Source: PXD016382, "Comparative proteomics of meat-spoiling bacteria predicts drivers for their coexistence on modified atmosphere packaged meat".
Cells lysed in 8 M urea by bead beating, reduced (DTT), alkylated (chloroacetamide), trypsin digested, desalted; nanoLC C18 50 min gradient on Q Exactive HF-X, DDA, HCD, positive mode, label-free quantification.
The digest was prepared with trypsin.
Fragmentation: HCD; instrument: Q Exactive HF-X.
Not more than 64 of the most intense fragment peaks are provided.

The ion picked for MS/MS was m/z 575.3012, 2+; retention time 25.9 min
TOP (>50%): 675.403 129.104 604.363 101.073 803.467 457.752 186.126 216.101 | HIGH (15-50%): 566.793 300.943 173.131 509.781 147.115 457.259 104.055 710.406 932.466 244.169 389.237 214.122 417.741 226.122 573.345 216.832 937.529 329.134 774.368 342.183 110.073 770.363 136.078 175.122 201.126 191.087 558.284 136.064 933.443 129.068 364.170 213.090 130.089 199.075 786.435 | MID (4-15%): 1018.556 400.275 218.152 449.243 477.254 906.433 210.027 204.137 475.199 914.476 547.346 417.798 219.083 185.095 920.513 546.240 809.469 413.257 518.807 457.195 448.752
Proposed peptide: MSQQAGFRPK
ID confidence: 0.99
Monoisotopic mass: 1148.5761 Da
Intensity explained: 49%
Cleavages seen: 9 of 9
Precursor neutral mass: 1148.588 Da
Ion assignments: 147.115 y1, 244.169 y2, 400.275 y3, 547.346 y4, 604.363 y5, 675.403 y6, 803.467 y7, 1018.556 y9, 509.781 y9++, 219.083 b2, 475.199 b4, 546.240 b5, 906.433 b8, 129.104 y1-H2O, 130.089 y1-NH3, 786.435 y7-NH3, 457.752 y8-NH3++, 329.134 b3-H2O, 457.195 b4-H2O, 191.087 a2, 566.793 precursor-NH3++, 101.073 immonium Q, 104.055 immonium M